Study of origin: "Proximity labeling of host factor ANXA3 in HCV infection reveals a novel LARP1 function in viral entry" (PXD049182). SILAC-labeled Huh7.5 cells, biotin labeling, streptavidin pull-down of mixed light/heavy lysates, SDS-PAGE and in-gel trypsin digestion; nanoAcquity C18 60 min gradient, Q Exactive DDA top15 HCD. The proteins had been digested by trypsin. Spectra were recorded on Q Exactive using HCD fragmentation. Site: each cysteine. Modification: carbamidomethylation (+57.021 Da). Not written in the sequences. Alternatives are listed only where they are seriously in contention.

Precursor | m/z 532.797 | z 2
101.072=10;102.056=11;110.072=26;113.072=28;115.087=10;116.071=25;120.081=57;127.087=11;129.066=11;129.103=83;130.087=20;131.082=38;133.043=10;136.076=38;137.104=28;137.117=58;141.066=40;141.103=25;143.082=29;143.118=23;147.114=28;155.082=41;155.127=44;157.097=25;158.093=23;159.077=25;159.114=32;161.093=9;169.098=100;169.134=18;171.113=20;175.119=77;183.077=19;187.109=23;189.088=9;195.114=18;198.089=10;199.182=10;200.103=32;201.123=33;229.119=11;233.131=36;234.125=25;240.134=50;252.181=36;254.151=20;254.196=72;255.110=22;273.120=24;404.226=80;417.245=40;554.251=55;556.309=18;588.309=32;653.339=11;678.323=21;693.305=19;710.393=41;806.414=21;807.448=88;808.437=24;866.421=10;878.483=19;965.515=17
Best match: VSAPGVQGDVK(+8.01)
Confidence: 99%
Modified residues: a heavy SILAC label on K11
Molecular formula: C39[13C]6H77N11[15N]2O16
Intensity explained: 33%
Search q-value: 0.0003
Source protein: Neuroblast differentiation-associated protein AHNAK (AHNAK, Q09666)
Location: 520-530
Order not fixed by the main ion series: G5-D9
Ion assignments:
101.072=10 <imm(Q)>;102.056=11 <?>;110.072=26 <?>;113.072=28 <?>;115.087=10 <?>;116.071=25 <?>;120.081=57 <?>;127.087=11 <?>;129.066=11 <?>;129.103=83 <?>;130.087=20 <?>;131.082=38 <?>;133.043=10 <?>;136.076=38 <?>;137.104=28 <?>;137.117=58 <y_1-H2O>;141.066=40 <?>;141.103=25 <?>;143.082=29 <?>;143.118=23 <?>;147.114=28 <?>;155.082=41 <?>;155.127=44 <y_1>;157.097=25 <?>;158.093=23 <?>;159.077=25 <?>;159.114=32 <a_2>;161.093=9 <?>;169.098=100 <b_2-H2O>;169.134=18 <?>;171.113=20 <?>;175.119=77 <?>;183.077=19 <?>;187.109=23 <b_2>;189.088=9 <?>;195.114=18 <?>;198.089=10 <?>;199.182=10 <?>;200.103=32 <?>;201.123=33 <?>;229.119=11 <?>;233.131=36 <?>;234.125=25 <?>;240.134=50 <b_3-H2O>;252.181=36 <?>;254.151=20 <int PGV>;254.196=72 <y_2>;255.110=22 <?>;273.120=24 <?>;404.226=80 <y_8^2+>;417.245=40 <?>;554.251=55 <?>;556.309=18 <?>;588.309=32 <?>;653.339=11 <?>;678.323=21 <?>;693.305=19 <?>;710.393=41 <y_7>;806.414=21 <?>;807.448=88 <y_8>;808.437=24 <?>;866.421=10 <?>;878.483=19 <y_9>;965.515=17 <y_10>